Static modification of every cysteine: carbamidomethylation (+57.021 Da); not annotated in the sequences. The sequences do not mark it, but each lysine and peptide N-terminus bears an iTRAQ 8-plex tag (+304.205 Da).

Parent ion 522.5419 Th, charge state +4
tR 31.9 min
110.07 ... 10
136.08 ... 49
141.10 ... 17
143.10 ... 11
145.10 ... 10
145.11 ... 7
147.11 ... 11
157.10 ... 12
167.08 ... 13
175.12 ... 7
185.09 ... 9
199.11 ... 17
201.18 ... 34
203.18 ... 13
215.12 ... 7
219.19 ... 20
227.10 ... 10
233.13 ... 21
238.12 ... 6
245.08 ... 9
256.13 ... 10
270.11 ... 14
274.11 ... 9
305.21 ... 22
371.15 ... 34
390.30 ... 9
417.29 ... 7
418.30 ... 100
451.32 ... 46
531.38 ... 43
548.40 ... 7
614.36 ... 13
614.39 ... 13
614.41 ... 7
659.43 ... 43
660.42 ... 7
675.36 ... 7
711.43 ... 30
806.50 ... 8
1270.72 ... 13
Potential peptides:
- LLQFPSADEAPYK [almost certain, 99%]
Mods: only the fixed ones; Chemical formula: C83[13C]14H151N21[15N]2O27; Calculated monoisotopic mass: 2086.1560 Da; Explained intensity: 53%; Bonds covered: 6 of 12; Measured neutral mass: 2086.138 Da; Order taken from the database: P5-A10, P11-Y12
Annotated peaks:
| m/z | ion |
|---|---|
| 451.32 | y1 |
| 711.43 | y3 |
| 418.30 | b1 |
| 531.38 | b2 |
| 659.43 | b3 |
| 806.50 | b4 |
| 390.30 | a1 |
| 245.08 | int(DE) |
| 371.15 | int(PSAD) |
| 136.08 | imm Y |
| 305.21 | cleaved tag |

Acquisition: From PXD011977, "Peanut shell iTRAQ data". Material from Arachis hypogaea was analysed. Sample details: run type: fraction series; material: shell; extract: high-pH reversed-phase peptide fraction; itraq channels: mixed treatment conditions. Digestion: trypsin. MS instrument: TripleTOF 5600.